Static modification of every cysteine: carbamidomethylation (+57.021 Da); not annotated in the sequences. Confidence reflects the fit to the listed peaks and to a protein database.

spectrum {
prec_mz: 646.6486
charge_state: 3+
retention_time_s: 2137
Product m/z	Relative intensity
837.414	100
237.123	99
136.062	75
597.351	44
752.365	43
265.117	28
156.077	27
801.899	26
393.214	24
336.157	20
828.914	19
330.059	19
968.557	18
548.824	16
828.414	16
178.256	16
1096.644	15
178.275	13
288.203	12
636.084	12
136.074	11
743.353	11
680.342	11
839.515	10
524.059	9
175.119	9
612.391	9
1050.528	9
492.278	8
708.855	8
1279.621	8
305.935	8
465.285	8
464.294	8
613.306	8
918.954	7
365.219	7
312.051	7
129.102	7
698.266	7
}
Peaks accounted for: y(8)+ 1050.53, y(10)+ +TQ 1279.62, y(11)++ +H 708.86, y(12)++ +S 752.37, y(13)++ +V 801.90, y(14)++ +A 837.41, y(15)++ +Y 918.95, b(2)+ +TY 265.12, b(3)+ +A 336.16, y(1)-H2O+ 129.10, y(12)-H2O++ 743.35, y(14)-H2O++ 828.41, y(14)-NH3++ 828.91, a(2)+ 237.12, immonium Y 136.07
Possible sequences:
#1 TYAVSHTQEDLNREFK: 0.90
Precursor error: -2.0 ppm
Intensity explained: 51%
Protein match: UDP-glucuronosyltransferase 1A7 (Ugt1a7, Q6ZQM8)
Protein's organism: Mus musculus
Measured neutral mass: 1936.924 Da

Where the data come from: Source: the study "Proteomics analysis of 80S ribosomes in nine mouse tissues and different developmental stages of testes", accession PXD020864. The material is from Mus musculus. Sample details: material: kidney; time: adult; extract: 80S ribosome (monosome) proteins. Enzyme used for proteolysis: trypsin. The instrument in this experiment was Orbitrap Fusion Lumos; ions were fragmented by HCD.